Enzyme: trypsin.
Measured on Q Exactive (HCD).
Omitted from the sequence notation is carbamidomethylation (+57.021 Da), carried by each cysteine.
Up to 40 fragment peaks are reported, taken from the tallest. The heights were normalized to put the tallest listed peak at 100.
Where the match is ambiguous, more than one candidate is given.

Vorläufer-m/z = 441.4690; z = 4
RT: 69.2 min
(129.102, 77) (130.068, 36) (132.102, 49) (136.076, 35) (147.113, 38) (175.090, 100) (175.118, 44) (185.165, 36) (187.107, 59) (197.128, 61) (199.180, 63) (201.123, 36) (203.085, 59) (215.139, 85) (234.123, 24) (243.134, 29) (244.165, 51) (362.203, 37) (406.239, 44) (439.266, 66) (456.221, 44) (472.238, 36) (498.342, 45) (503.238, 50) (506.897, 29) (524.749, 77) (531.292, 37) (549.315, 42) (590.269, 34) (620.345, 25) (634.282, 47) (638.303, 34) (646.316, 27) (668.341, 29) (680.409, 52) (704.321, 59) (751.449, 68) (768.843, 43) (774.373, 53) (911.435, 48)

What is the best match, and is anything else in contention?
LLEDLMHHQDENIR
Probability correct: 0.99
Competing matches: none close

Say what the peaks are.
175.118 is y1 +R, 531.292 is y4 +ENI, 646.316 is y5 +D, 774.373 is y6 +Q, 911.435 is y7 +H, 456.221 is y7++, 524.749 is y8++ +H, 590.269 is y9++ +M, 704.321 is y11++ +DL, 768.843 is y12++ +E, 638.303 is y10-NH3++, 199.180 is a2

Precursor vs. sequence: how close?
Calculated m/z: 441.4690; error: 0.0 ppm.

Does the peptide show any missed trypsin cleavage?
No site was missed.